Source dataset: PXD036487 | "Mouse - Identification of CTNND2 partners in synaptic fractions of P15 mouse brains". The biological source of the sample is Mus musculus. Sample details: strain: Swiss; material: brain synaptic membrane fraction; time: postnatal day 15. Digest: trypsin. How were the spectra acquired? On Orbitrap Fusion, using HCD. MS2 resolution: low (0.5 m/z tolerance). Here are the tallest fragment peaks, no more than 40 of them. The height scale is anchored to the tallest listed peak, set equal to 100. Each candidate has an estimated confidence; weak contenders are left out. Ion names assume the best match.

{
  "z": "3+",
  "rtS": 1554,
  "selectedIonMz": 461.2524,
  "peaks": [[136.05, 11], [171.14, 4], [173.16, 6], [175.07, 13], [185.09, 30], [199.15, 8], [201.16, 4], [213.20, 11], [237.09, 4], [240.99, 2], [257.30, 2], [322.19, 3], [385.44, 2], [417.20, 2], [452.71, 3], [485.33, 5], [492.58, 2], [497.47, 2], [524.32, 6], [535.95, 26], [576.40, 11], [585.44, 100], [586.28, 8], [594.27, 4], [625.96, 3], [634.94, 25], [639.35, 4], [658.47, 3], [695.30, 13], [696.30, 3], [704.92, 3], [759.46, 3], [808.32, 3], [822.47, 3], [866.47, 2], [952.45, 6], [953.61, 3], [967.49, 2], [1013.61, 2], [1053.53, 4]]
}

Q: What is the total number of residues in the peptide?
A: Length: 12 residues.

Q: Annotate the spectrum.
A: 175.07 y1 | 185.09 a2 | 213.20 b2 | 322.19 y2 | 485.33 y8^2+ | 524.32 y4 | 535.95 y9^2+ | 576.40 y10-H2O^2+ | 585.44 y10^2+ | 625.96 y11-H2O^2+ | 634.94 y11^2+ | 639.35 y5 | 952.45 y8-NH3 | 953.61 y8-NH3 M+1 | 1053.53 y9-NH3

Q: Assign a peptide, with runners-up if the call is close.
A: LVVTSSRDTTFR - high

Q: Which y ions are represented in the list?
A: y1, y2, y4, y5, y8, y9, y10 and y11.

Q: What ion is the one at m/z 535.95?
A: m/z 535.95 = y9^2+; the last 9 residues (TSSRDTTFR), charge 2+.

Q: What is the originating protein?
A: WD repeat-containing protein 37 (Wdr37, Q8CBE3), residues 339 to 350.

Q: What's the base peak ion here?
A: The peak at m/z 585.44 is y10^2+: the last 10 residues (VTSSRDTTFR), charge 2+.